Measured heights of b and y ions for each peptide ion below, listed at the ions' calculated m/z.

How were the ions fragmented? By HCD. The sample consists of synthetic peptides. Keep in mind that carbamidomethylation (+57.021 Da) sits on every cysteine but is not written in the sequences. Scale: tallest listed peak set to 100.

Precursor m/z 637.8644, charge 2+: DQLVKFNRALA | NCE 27
203.139[2] y2,
244.093[100] b2,
357.177[95] b3,
410.245[11] y7 2+,
430.277[3] y4,
456.245[22] b4,
459.780[12] y8 2+,
501.280[10] b8 2+,
516.322[31] y9 2+,
536.799[14] b9 2+,
544.320[18] y5,
580.351[52] y10 2+,
584.340[2] b5,
593.341[39] b10 2+,
691.389[62] y6,
731.409[5] b6,
819.484[92] y7,
845.452[1] b7,
918.552[49] y8,
1031.636[21] y9

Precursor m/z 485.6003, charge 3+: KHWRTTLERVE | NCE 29
148.060[7] y1,
247.129[1] y2,
266.161[4] b2,
304.674[1] b4 2+,
323.182[1] y5 2+,
355.198[1] b5 2+,
403.230[2] y3,
405.722[1] b6 2+,
424.230[1] y7 2+,
452.240[1] b3,
462.264[1] b7 2+,
502.280[4] y8 2+,
526.785[1] b8 2+,
532.273[4] y4,
595.320[62] y9 2+,
645.357[2] y5,
654.370[1] b10 2+,
663.849[100] y10 2+,
746.404[1] y6,
847.452[1] y7

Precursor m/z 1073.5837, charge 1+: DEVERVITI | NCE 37
233.150[9] y2,
245.077[100] b2,
344.145[55] b3,
473.188[19] b4,
601.403[25] y5,
629.289[54] b5,
728.357[11] b6,
829.514[28] y7,
958.557[32] y8

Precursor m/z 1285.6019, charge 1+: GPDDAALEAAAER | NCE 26
175.119[13] y1,
304.162[2] y2,
375.199[3] y3,
446.236[5] y4,
456.173[2] b5,
517.273[37] y5,
527.210[2] b6,
640.294[4] b7,
646.315[3] y6,
759.400[2] y7,
769.336[4] b8,
830.437[3] y8,
840.373[6] b9,
901.474[100] y9,
911.411[8] b10,
982.448[5] b11,
1016.501[63] y10,
1111.490[14] b12,
1131.528[28] y11,
1228.580[1] y12

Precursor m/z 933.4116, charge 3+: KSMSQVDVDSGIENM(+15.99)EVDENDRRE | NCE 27
216.134[1] b2,
230.635[3] y3 2+,
345.170[1] y5 2+,
347.175[1] b3,
409.691[4] y6 2+,
434.207[1] b4,
460.263[2] y3,
516.739[1] y8 2+,
562.265[1] b5,
661.334[2] b6,
711.799[1] y11 2+,
818.375[1] y6,
875.429[1] b8,
904.889[6] y15 2+,
933.416[100] b17 2+,
962.403[2] y16 2+,
990.456[1] b9,
1011.937[3] y17 2+,
1069.451[4] y18 2+,
1118.985[4] y19 2+,
1183.014[1] y20 2+,
1226.530[2] y21 2+,
1292.050[1] y22 2+,
1335.566[2] y23 2+

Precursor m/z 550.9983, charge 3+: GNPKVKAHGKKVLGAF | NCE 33
166.086[100] y1,
172.072[46] b2,
237.123[22] y2,
269.124[3] b3,
294.145[5] y3,
348.214[1] b7 2+,
397.219[2] b4,
407.229[4] y4,
410.258[5] y8 2+,
416.743[9] b8 2+,
478.787[13] y9 2+,
509.301[3] b10 2+,
514.306[7] y10 2+,
573.349[4] b11 2+,
578.353[11] y11 2+,
624.383[1] b6,
627.888[38] y12 2+,
634.392[4] y6,
679.425[10] b13 2+,
691.935[21] y13 2+,
695.420[2] b7,
707.936[6] b14 2+,
740.462[65] y14 2+,
743.454[16] b15 2+,
762.487[2] y7,
819.509[12] y8,
832.479[1] b8,
956.568[4] y9,
1017.595[1] b10,
1027.605[3] y10,
1155.700[2] y11,
1254.768[1] y12

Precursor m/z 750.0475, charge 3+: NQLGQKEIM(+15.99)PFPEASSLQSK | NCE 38
147.113[11] y1,
234.145[21] y2,
243.109[97] b2,
356.193[32] b3,
362.203[21] y3,
399.709[4] b7 2+,
413.214[5] b4,
425.219[6] y8 2+,
456.251[2] b8 2+,
473.746[15] y9 2+,
475.287[14] y4,
541.273[7] b5,
547.280[3] y10 2+,
562.320[17] y5,
649.352[21] y6,
720.389[28] y7,
798.410[24] b7,
849.431[13] y8,
911.495[16] b8,
946.484[100] y9,
1058.530[10] b9,
1093.552[4] y10,
1190.605[16] y11

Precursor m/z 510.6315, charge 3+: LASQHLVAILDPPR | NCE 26
175.119[9] y1,
185.128[8] b2,
369.224[100] y3,
410.737[12] b8 2+,
484.251[21] y4,
597.336[19] y5,
708.902[7] y13 2+,
710.420[7] y6,
749.430[11] b7,
781.457[9] y7,
820.468[38] b8,
933.552[21] b9

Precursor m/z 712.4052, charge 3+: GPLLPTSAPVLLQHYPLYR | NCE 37
155.081[99] b2,
175.119[19] y1,
268.166[100] b3,
338.182[5] y2,
381.250[10] b4,
424.724[3] y6 2+,
548.319[38] y4,
601.838[9] y9 2+,
666.382[6] b7,
699.898[28] y11 2+,
711.382[24] y5,
735.417[5] y12 2+,
778.933[6] y13 2+,
829.457[4] y14 2+,
848.441[32] y6,
877.983[8] y15 2+,
976.500[29] y7,
1089.584[24] y8,
1202.668[16] y9,
1301.736[7] y10,
1398.789[46] y11,
1469.826[4] y12,
1556.858[6] y13

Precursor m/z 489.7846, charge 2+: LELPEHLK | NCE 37
147.113[5] y1,
243.134[100] b2,
260.197[9] y2,
312.179[15] y5 2+,
356.218[1] b3,
368.721[1] y6 2+,
397.256[40] y3,
453.271[1] b4,
526.298[9] y4,
623.351[60] y5,
719.372[2] b6,
736.435[20] y6,
865.478[5] y7